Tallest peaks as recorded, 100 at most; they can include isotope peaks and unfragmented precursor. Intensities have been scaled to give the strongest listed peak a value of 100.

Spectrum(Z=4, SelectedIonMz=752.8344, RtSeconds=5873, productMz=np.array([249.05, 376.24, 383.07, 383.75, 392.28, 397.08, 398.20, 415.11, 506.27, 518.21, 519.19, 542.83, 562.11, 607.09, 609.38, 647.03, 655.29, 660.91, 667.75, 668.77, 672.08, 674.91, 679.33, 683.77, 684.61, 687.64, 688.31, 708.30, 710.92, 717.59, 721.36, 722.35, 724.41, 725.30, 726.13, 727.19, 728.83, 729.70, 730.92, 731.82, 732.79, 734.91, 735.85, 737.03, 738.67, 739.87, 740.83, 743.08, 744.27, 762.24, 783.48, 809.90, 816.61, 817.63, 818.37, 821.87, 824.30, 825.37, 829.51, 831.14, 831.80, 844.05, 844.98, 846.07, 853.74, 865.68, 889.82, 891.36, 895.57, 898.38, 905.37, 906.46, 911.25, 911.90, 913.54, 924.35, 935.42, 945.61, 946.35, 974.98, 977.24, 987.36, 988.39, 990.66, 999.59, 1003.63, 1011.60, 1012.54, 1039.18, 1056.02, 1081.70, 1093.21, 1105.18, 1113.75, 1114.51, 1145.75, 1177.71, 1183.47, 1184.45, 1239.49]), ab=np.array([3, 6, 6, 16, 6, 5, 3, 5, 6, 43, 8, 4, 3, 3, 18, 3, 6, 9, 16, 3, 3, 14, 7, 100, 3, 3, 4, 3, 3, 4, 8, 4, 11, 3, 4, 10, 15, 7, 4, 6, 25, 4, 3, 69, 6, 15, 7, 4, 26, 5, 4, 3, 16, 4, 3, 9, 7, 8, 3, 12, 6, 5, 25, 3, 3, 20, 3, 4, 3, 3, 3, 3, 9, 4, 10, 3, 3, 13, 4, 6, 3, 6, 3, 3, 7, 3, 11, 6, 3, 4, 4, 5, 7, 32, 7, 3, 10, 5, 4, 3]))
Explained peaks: 518.21: y4 | 655.29: y5 +H | 783.48: y6 +Q | 898.38: y7 +D | 844.98: y13++ | 913.54: y14++ +H | 609.38: y14+++ | 674.91: y16+++ +PV | 816.61: y19+++ +YVY | 865.68: y20+++ +M[Oxidation] | 911.25: y21+++ +H | 415.11: b3 +NYH | 562.11: b4 +M[Oxidation] | 824.30: b6 +YV | 987.36: b7 +Y | 1183.47: b9 +PV | 1113.75: b17++ | 1177.71: b18++ +Q | 831.14: b19+++ +H | 945.61: b22+++ +PMD | 1011.60: y8 or y16++ | 519.19: y4 13C | 988.39: b7 13C | 1184.45: b9 13C
Proposed sequence: NYHM[Oxidation]YVYPVHWQFSELDQHPMDR (secure, 99%)
PTMs: oxidation on M4 | Explained intensity: 33% | Bond coverage: 12 of 22 | Stretches of unproven order: N1-Y2, Y5-V6, P8-V9, W11-L16, P20-D22

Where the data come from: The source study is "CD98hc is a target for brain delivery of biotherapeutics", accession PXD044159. Origin (species): Homo sapiens. The enzyme used for digestion was trypsin. Precursors were fragmented using CID; instrument: Orbitrap Fusion. Expect fragment mass errors of up to 0.5 m/z.